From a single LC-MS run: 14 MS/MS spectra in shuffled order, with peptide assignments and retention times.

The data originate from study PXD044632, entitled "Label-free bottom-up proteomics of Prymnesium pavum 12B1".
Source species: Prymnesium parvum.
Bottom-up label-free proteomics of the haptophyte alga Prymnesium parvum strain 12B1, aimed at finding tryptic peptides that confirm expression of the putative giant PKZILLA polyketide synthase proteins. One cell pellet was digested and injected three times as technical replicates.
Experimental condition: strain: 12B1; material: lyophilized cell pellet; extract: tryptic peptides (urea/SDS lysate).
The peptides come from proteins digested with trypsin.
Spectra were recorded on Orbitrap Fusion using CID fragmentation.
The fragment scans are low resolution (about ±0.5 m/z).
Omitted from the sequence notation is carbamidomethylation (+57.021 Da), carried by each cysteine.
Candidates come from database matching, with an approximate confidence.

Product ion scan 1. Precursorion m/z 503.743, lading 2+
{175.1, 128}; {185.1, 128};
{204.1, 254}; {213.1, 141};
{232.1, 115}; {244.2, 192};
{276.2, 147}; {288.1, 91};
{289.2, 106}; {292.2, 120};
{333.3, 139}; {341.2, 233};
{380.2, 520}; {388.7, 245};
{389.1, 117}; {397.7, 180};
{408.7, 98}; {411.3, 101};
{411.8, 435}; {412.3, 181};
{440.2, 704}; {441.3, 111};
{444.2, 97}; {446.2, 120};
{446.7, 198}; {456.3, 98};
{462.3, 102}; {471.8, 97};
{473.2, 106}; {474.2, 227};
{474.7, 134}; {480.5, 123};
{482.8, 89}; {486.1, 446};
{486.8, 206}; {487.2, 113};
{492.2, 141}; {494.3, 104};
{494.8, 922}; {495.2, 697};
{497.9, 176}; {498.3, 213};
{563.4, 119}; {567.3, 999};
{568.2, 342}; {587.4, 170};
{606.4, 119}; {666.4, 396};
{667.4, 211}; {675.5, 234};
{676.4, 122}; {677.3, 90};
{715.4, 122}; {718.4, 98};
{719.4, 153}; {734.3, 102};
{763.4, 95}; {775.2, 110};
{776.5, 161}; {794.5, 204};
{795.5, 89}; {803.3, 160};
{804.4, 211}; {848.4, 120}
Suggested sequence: DPQVSFEGK
Chance of being right: 99%
Peaks accounted for: 185.1 (a2) | 204.1 (y2) | 213.1 (b2) | 333.3 (y3) | 341.2 (b3) | 397.7 (y7²⁺) | 440.2 (b4) | 441.3 (b4 iso1) | 446.2 (y8²⁺) | 462.3 (y4-H2O) | 494.8 (precursor-H2O²⁺) | 567.3 (y5) | 568.2 (y5 iso1) | 666.4 (y6) | 667.4 (y6 iso1) | 794.5 (y7) | 795.5 (y7 iso1) | 803.3 (b7)
Recorded at 45.8 min

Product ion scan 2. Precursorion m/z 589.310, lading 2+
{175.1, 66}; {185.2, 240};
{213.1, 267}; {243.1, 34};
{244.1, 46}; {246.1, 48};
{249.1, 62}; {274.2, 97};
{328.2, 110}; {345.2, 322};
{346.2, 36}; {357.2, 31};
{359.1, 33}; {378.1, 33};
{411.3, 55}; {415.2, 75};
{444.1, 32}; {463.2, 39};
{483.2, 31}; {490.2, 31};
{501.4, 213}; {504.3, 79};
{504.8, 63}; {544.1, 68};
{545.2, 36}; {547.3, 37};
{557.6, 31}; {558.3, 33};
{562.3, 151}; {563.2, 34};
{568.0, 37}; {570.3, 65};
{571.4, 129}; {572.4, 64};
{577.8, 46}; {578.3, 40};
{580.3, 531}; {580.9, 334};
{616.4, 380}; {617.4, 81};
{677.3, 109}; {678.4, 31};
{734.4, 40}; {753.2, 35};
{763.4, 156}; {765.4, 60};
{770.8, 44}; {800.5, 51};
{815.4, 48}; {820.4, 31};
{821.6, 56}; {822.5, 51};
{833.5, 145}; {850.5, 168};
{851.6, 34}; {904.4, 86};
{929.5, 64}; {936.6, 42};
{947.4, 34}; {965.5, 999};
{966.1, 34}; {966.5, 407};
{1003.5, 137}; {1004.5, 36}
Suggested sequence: LVDSFDGVAVR
Chance of being right: 99%
Peaks accounted for: 175.1 (y1) | 185.2 (a2) | 213.1 (b2) | 274.2 (y2) | 328.2 (b3) | 345.2 (y3) | 415.2 (b4) | 501.4 (y5) | 562.3 (b5) | 563.2 (b5 iso1) | 580.3 (precursor-H2O²⁺) | 616.4 (y6) | 617.4 (y6 iso1) | 677.3 (b6) | 678.4 (b6 iso1) | 734.4 (b7) | 763.4 (y7) | 815.4 (b8-H2O) | 833.5 (b8 or y8-NH3) | 850.5 (y8) | 851.6 (y8 iso1) | 904.4 (b9) | 947.4 (y9-H2O) | 965.5 (y9) | 1003.5 (b10) | 1004.5 (b10 iso1)
Recorded at 75.2 min

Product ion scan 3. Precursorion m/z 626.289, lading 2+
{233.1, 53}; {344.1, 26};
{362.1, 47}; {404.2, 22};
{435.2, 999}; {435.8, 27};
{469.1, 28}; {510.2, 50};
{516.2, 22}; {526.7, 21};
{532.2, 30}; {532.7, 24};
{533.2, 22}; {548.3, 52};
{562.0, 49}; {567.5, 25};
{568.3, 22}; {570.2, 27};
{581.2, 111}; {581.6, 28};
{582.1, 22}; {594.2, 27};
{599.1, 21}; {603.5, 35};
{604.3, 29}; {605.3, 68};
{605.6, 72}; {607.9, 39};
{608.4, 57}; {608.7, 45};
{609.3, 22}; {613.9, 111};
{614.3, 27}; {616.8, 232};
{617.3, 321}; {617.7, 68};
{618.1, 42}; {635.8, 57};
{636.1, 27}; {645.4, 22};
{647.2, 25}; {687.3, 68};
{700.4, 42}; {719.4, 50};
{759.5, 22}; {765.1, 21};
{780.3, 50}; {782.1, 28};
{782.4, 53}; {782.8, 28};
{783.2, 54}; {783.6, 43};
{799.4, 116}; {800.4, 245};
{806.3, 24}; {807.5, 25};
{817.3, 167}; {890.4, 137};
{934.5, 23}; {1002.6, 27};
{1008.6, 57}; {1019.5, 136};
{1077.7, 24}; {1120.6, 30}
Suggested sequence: MTEGNNGLPYR
Chance of being right: 99%
Peaks accounted for: 233.1 (b2) | 344.1 (b3-H2O) | 362.1 (b3) | 435.2 (y3) | 510.2 (y9²⁺) | 516.2 (b5-NH3) | 533.2 (b5) | 548.3 (y4) | 605.3 (y5) | 617.3 (precursor-H2O²⁺) | 647.2 (b6) | 687.3 (b7-NH3) | 719.4 (y6) | 799.4 (b8-H2O) | 800.4 (b8-NH3) | 817.3 (b8) | 890.4 (y8) | 1019.5 (y9)
Recorded at 45.9 min

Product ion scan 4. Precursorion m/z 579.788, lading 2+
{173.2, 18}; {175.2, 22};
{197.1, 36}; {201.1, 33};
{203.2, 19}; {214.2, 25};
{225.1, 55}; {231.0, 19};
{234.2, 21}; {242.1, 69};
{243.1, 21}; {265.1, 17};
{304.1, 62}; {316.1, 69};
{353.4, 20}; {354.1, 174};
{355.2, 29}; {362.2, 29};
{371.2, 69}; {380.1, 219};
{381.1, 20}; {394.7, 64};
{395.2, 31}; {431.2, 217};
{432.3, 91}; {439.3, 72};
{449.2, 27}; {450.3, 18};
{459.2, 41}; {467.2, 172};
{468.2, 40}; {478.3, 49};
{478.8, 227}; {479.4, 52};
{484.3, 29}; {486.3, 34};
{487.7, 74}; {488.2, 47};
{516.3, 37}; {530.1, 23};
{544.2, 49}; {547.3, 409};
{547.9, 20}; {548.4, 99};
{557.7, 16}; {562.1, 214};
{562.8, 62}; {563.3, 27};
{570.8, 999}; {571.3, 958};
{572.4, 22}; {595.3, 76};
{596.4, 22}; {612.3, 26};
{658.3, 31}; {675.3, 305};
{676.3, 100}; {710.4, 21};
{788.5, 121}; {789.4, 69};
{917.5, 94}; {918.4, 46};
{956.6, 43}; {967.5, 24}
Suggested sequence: QLELQDQER
Chance of being right: 99%
Peaks accounted for: 175.2 (y1) | 214.2 (a2) | 225.1 (b2-NH3) | 242.1 (b2) | 304.1 (y2) | 354.1 (b3-NH3) | 355.2 (b3-NH3 iso1) | 371.2 (b3) | 394.7 (y6²⁺) | 432.3 (y3) | 467.2 (b4-NH3) | 468.2 (b4-NH3 iso1) | 484.3 (b4) | 547.3 (y4) | 570.8 (precursor-H2O²⁺) | 595.3 (b5-NH3) | 596.4 (b5-NH3 iso1) | 658.3 (y5-NH3) | 675.3 (y5) | 676.3 (y5 iso1) | 710.4 (b6-NH3) | 788.5 (y6) | 789.4 (y6 iso1) | 917.5 (y7) | 918.4 (y7 iso1) | 967.5 (b8-NH3)
Recorded at 39.7 min

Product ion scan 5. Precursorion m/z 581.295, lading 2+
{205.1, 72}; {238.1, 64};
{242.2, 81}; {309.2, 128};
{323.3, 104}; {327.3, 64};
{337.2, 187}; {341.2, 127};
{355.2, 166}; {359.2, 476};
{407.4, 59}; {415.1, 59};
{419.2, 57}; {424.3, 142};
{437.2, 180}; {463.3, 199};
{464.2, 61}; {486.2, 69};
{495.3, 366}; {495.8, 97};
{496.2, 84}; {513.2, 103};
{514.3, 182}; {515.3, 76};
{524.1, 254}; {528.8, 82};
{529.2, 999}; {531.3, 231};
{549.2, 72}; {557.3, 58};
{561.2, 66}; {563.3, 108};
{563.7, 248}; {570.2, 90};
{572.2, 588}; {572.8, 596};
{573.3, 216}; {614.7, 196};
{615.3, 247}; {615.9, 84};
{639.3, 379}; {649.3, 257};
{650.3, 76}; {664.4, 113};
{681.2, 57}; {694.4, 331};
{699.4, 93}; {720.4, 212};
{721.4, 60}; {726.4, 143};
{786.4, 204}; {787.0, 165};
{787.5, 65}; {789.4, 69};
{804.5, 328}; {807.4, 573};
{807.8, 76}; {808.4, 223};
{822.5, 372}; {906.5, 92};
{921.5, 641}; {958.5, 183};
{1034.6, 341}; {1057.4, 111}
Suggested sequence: GPTVSAWSQTK
Chance of being right: 99%
Peaks accounted for: 238.1 (b3-H2O) | 327.3 (a4) | 337.2 (b4-H2O) | 355.2 (b4) | 359.2 (y3-NH3) | 424.3 (b5-H2O) | 463.3 (y4) | 464.2 (y4 iso1) | 495.3 (b6-H2O or y9-H2O²⁺) | 513.2 (b6) | 572.8 (precursor-H2O²⁺) | 649.3 (y5) | 650.3 (y5 iso1) | 681.2 (b7-H2O) | 699.4 (b7) | 720.4 (y6) | 721.4 (y6 iso1) | 786.4 (b8) | 789.4 (y7-H2O) | 807.4 (y7) | 906.5 (y8)
Recorded at 46.8 min

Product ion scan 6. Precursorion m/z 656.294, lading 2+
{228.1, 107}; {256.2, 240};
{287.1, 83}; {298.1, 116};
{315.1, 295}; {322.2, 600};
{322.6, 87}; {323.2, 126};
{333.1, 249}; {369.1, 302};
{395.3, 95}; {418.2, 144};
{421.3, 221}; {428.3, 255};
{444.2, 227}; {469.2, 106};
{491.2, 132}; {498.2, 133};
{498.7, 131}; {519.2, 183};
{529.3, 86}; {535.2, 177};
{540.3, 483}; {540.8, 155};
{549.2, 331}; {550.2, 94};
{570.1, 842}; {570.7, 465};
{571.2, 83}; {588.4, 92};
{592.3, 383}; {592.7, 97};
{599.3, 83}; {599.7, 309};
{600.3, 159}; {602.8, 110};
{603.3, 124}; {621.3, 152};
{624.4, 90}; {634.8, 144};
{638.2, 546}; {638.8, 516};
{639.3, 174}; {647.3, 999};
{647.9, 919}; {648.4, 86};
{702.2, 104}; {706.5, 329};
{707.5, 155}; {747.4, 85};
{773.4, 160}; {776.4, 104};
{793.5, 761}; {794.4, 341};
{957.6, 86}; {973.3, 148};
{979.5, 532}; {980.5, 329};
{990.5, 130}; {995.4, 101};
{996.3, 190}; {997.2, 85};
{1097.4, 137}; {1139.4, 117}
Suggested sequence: ATCWSNGNVFR
Chance of being right: 99%
Peaks accounted for: 315.1 (b3-H2O) | 322.2 (y2) | 333.1 (b3) | 421.3 (y3) | 491.2 (a4) | 519.2 (b4) | 535.2 (y4) | 570.1 (y9²⁺) | 592.3 (y5) | 647.3 (precursor-H2O²⁺) | 702.2 (b6-H2O) | 706.5 (y6) | 707.5 (y6 iso1) | 776.4 (y7-NH3) | 793.5 (y7) | 794.4 (y7 iso1) | 979.5 (y8) | 980.5 (y8 iso1) | 990.5 (b9) | 1139.4 (y9)
Recorded at 68.6 min

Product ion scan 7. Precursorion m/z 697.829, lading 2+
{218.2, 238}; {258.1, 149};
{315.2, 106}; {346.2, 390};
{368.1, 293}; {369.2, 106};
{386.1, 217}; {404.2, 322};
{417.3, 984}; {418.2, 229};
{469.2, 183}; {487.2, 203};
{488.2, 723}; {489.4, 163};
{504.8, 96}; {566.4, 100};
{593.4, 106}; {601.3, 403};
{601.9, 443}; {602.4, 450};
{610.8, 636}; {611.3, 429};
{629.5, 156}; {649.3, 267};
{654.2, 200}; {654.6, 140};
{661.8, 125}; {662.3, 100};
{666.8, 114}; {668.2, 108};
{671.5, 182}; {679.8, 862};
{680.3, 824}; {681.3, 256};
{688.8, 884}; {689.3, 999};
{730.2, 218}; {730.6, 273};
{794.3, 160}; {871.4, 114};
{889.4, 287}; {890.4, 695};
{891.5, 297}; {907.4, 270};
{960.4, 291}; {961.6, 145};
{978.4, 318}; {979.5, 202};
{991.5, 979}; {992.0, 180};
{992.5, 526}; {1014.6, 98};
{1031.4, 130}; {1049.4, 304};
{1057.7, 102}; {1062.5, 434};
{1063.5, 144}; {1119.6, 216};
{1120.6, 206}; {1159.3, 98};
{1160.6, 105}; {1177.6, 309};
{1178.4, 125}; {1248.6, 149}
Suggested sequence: SSTGATCEIAAQAK
Chance of being right: 99%
Peaks accounted for: 218.2 (y2) | 258.1 (b3-H2O) | 346.2 (y3) | 386.1 (b5-H2O) | 404.2 (b5) | 417.3 (y4) | 418.2 (y4 iso1) | 487.2 (b6-H2O or y9-H2O²⁺) | 488.2 (y5) | 489.4 (y5 iso1) | 601.3 (y6) | 610.8 (y12²⁺) | 688.8 (precursor-H2O²⁺) | 794.3 (b8) | 889.4 (b9-H2O) | 890.4 (y8) | 891.5 (y8 iso1) | 907.4 (b9) | 960.4 (b10-H2O) | 961.6 (b10-H2O iso1) | 978.4 (b10) | 979.5 (b10 iso1) | 991.5 (y9) | 1031.4 (b11-H2O) | 1049.4 (b11) | 1062.5 (y10) | 1063.5 (y10 iso1) | 1119.6 (y11) | 1160.6 (b12-NH3) | 1177.6 (b12) | 1178.4 (b12 iso1) | 1248.6 (b13)
Recorded at 34.6 min

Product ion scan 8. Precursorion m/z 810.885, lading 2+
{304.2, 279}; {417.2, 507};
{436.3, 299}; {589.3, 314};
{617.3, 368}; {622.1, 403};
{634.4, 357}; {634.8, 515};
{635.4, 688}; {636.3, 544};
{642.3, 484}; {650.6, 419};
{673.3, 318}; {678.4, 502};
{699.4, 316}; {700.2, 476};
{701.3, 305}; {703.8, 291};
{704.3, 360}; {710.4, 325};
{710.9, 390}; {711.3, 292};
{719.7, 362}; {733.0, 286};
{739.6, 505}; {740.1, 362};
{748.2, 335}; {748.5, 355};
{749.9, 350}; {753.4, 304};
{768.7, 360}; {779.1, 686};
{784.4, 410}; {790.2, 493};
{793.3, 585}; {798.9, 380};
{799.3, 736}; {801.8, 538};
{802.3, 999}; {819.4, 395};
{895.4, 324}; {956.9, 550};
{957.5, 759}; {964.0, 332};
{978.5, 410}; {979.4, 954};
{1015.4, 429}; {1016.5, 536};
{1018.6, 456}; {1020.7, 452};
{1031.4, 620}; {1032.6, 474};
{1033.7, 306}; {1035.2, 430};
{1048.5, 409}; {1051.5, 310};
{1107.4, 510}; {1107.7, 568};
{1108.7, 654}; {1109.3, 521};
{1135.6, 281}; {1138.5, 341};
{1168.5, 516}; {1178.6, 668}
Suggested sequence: IAEEAGACAIM[+15.9949]ALER
Chance of being right: 99%
Peaks accounted for: 304.2 (y2) | 417.2 (y3) | 635.4 (y5) | 642.3 (b7) | 748.5 (y6) | 801.8 (precursor-H2O²⁺) | 819.4 (y7) | 979.4 (y8) | 1107.7 (y10) | 1178.6 (y11)
Recorded at 84.4 min

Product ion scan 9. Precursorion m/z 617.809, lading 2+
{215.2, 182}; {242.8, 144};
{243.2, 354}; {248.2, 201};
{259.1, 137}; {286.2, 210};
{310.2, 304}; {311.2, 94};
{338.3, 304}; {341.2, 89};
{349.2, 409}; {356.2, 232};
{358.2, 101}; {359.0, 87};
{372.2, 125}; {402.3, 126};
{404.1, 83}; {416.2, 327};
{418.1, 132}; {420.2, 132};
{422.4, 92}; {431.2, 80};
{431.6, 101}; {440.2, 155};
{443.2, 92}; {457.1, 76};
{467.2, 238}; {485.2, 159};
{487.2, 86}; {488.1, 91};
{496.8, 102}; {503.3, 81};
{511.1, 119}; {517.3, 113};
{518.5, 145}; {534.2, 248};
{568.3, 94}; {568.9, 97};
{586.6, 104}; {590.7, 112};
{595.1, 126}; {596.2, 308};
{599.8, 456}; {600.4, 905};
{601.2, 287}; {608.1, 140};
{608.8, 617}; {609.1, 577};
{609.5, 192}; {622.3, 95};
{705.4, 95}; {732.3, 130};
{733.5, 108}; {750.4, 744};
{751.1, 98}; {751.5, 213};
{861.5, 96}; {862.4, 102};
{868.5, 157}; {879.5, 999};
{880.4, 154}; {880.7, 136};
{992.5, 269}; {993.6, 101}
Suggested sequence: ELIEESNATTK
Chance of being right: 99%
Peaks accounted for: 215.2 (a2) | 243.2 (b2) | 248.2 (y2) | 338.3 (b3-H2O) | 349.2 (y3) | 356.2 (b3) | 420.2 (y4) | 457.1 (a4) | 467.2 (b4-H2O) | 485.2 (b4) | 496.8 (y9²⁺) | 517.3 (y5-NH3) | 534.2 (y5) | 596.2 (b5-H2O) | 608.8 (precursor-H2O²⁺) | 750.4 (y7) | 862.4 (y8-NH3) | 868.5 (b8-H2O) | 879.5 (y8) | 880.4 (y8 iso1) | 992.5 (y9) | 993.6 (y9 iso1)
Recorded at 35.4 min

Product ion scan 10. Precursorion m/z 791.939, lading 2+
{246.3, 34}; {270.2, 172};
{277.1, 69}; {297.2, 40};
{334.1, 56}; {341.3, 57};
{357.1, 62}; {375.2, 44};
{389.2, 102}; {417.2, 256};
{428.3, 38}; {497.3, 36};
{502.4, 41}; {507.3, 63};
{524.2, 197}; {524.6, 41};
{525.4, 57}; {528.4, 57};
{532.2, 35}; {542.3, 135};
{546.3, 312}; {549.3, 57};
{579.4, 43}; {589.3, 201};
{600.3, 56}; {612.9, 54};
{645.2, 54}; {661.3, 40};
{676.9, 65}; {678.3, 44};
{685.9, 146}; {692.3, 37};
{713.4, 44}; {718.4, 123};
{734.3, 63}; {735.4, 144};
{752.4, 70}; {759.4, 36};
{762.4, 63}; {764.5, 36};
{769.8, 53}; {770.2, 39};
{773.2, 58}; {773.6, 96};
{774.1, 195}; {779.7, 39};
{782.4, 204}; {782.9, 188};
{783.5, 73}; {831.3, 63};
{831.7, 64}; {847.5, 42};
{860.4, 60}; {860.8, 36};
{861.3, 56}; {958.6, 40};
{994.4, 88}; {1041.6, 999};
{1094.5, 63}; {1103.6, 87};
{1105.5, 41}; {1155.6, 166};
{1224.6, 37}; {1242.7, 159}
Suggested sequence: IVQSNPILESLGNAK
Chance of being right: 99%
Peaks accounted for: 341.3 (b3) | 389.2 (y4) | 428.3 (b4) | 502.4 (y5) | 524.2 (b5-H2O) | 542.3 (b5) | 589.3 (y6) | 685.9 (y13²⁺) | 718.4 (y7) | 734.3 (b7-H2O) | 735.4 (b7-NH3 or y14²⁺) | 752.4 (b7) | 782.9 (precursor-H2O²⁺) | 847.5 (b8-H2O) | 994.4 (b9) | 1041.6 (y10) | 1155.6 (y11) | 1224.6 (y12-H2O) | 1242.7 (y12)
Recorded at 88.5 min

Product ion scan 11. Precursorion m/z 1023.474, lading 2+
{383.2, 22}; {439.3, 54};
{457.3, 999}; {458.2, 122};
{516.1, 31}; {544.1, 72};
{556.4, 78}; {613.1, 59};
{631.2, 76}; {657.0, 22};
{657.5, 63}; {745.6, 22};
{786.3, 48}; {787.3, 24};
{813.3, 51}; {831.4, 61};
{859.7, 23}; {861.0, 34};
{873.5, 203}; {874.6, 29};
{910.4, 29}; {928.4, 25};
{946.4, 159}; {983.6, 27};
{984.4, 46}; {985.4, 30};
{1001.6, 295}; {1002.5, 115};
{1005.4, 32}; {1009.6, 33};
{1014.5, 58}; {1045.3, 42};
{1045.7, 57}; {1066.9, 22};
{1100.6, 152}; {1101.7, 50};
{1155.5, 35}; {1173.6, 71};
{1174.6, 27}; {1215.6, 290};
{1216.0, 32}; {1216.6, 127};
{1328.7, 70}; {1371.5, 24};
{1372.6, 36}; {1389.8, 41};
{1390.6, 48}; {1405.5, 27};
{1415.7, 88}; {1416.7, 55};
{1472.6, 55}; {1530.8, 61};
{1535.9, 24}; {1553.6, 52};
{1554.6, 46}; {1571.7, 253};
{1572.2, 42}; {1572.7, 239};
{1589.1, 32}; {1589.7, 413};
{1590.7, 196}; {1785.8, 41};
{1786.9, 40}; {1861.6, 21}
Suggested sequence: SPSEDDSIDVQSETVPVGGK
Chance of being right: 99%
Peaks accounted for: 383.2 (b4-H2O) | 439.3 (y5-H2O) | 457.3 (y5) | 458.2 (y5 iso1) | 516.1 (b5) | 556.4 (y6) | 631.2 (b6) | 657.5 (y7) | 813.3 (b8-H2O) | 831.4 (b8) | 873.5 (y9) | 874.6 (y9 iso1) | 928.4 (b9-H2O) | 946.4 (b9) | 983.6 (y10-H2O) | 1001.6 (y10) | 1002.5 (y10 iso1) | 1014.5 (precursor-H2O²⁺) | 1100.6 (y11) | 1101.7 (y11 iso1) | 1155.5 (b11-H2O) | 1173.6 (b11) | 1174.6 (b11 iso1) | 1215.6 (y12) | 1328.7 (y13) | 1371.5 (b13-H2O) | 1372.6 (b13-NH3) | 1415.7 (y14) | 1416.7 (y14 iso1) | 1472.6 (b14-H2O) | 1530.8 (y15) | 1571.7 (b15-H2O) | 1589.7 (b15) | 1590.7 (b15 iso1) | 1785.8 (b17) | 1786.9 (b17 iso1)
Recorded at 66.6 min

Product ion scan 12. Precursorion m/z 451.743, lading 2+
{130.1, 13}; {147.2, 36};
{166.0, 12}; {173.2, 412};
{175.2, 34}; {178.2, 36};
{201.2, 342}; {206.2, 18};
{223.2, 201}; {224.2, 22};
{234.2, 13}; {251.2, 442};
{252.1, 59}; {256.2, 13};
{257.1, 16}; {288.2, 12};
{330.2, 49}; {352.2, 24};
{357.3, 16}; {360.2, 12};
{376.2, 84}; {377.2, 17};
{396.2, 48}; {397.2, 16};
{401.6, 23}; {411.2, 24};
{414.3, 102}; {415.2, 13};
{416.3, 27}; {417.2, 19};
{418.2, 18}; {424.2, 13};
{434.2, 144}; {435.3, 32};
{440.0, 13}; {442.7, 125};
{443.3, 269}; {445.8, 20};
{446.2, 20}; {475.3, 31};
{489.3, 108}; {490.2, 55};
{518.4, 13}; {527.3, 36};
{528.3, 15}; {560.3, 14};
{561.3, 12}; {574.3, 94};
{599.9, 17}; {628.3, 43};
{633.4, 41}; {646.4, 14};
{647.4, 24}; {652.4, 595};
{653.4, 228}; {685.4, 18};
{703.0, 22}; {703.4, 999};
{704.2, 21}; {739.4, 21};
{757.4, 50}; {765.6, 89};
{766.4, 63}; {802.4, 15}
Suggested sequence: HLYLGSGR
Chance of being right: 99%
Peaks accounted for: 175.2 (y1) | 223.2 (a2) | 251.2 (b2) | 376.2 (y4) | 377.2 (y4 iso1) | 396.2 (b3-H2O) | 397.2 (b3-H2O iso1) | 414.3 (b3) | 415.2 (b3 iso1) | 442.7 (precursor-H2O²⁺) | 489.3 (y5) | 527.3 (b4) | 528.3 (b4 iso1) | 652.4 (y6) | 765.6 (y7)
Recorded at 24.7 min

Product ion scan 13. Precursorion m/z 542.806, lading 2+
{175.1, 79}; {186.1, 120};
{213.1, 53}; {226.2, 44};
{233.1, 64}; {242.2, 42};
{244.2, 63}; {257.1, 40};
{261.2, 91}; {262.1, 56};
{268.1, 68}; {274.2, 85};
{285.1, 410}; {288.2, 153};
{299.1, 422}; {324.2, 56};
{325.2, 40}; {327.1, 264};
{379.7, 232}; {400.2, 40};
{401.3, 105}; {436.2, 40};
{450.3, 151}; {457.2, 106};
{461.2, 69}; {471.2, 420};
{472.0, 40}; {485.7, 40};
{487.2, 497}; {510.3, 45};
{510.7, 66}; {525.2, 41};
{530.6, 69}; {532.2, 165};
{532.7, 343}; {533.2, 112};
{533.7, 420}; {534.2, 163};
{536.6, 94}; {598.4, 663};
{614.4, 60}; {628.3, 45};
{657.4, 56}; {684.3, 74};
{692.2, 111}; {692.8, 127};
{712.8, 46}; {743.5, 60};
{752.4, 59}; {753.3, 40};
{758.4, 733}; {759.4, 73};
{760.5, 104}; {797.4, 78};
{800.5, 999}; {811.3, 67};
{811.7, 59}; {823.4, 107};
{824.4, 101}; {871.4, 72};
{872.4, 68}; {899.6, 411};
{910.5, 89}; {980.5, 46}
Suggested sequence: NAVGENVLLR
Chance of being right: 99%
Peaks accounted for: 175.1 (y1) | 186.1 (b2) | 257.1 (a3) | 268.1 (b3-NH3) | 285.1 (b3) | 288.2 (y2) | 324.2 (b4-H2O) | 401.3 (y3) | 450.3 (y8²⁺) | 471.2 (b5) | 533.7 (precursor-H2O²⁺) | 614.4 (y5) | 684.3 (b7) | 743.5 (y6) | 797.4 (b8) | 800.5 (y7) | 899.6 (y8) | 910.5 (b9)
Recorded at 61.0 min

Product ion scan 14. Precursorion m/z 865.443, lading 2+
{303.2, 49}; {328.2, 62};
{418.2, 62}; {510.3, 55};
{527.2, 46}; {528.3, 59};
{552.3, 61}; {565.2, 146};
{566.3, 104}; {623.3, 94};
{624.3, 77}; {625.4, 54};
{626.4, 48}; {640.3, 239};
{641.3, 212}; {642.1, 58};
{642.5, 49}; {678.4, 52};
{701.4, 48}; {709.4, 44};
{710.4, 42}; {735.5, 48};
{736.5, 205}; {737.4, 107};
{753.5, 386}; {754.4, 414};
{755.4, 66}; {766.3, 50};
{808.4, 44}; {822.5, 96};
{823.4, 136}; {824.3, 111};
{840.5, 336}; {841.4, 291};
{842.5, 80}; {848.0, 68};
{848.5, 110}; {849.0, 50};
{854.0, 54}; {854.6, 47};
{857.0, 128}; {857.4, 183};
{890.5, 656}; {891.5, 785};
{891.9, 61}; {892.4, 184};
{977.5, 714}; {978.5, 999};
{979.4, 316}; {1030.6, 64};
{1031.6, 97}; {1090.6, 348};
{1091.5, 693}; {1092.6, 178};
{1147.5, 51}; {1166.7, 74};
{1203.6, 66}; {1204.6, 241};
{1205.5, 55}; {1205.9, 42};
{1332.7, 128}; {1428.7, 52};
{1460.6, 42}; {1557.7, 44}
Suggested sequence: AQAQQILSPDIFDGAR
Chance of being right: 99%
Peaks accounted for: 303.2 (y3) | 418.2 (y4) | 510.3 (b5-NH3) | 527.2 (b5) | 565.2 (y5) | 623.3 (b6-NH3) | 640.3 (b6) | 678.4 (y6) | 735.5 (b7-H2O) | 736.5 (b7-NH3) | 737.4 (b7-NH3 iso1) | 753.5 (b7) | 822.5 (b8-H2O) | 823.4 (b8-NH3) | 840.5 (b8) | 857.4 (precursor-NH3²⁺) | 890.5 (y8) | 977.5 (y9) | 1090.6 (y10) | 1203.6 (y11)
Recorded at 94.6 min